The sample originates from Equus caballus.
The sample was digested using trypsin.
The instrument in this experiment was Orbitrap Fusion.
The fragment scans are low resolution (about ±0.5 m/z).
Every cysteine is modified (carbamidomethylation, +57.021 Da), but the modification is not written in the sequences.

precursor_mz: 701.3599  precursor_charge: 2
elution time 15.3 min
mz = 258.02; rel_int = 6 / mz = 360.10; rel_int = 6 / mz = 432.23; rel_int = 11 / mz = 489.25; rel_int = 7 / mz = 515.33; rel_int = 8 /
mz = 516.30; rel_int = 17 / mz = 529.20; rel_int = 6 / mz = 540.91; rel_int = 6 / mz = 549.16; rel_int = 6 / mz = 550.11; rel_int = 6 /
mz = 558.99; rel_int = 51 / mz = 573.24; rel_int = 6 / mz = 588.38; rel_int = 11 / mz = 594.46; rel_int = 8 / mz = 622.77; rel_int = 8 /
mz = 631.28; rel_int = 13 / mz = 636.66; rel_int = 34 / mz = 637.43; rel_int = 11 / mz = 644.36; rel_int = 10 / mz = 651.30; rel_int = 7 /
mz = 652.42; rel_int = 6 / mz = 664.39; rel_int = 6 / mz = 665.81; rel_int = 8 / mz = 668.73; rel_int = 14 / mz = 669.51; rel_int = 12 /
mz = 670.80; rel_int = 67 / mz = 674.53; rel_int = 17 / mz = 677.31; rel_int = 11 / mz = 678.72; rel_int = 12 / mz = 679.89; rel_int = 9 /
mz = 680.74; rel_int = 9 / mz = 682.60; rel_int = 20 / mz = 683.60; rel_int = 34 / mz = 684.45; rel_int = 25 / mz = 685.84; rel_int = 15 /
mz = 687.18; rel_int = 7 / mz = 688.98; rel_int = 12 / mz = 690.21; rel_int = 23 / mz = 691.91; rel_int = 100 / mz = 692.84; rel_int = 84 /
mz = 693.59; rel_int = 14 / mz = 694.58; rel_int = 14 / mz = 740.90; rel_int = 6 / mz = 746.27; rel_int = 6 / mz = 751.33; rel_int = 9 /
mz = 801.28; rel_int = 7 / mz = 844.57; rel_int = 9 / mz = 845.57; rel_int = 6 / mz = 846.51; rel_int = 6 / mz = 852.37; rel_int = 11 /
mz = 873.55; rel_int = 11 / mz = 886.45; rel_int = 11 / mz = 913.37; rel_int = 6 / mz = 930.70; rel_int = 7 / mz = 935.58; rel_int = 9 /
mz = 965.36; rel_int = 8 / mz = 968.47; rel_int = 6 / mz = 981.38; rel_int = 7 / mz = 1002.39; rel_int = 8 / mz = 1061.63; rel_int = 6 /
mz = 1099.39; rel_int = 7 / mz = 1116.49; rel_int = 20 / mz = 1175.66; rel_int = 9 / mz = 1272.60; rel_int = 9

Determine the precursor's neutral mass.
Computed: 1400.705 Da. Method: (m/z − 1.00728) × 2.

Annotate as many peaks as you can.
| m/z | ion |
|---|---|
| 516.30 | y4 |
| 631.28 | y5 +D |
| 873.55 | y7 +NK |
| 1002.39 | y8 +E |
| 1116.49 | y9 +N |
| 558.99 | y9++ |
| 529.20 | b4 |
| 886.45 | b7 +NKD |
| 1099.39 | y9-NH3 |
| 258.02 | a2 |
| 691.91 | p-H2O++ |

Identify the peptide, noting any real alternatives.
WVNENKDEVLR (secure)

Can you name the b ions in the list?
b4 and b7.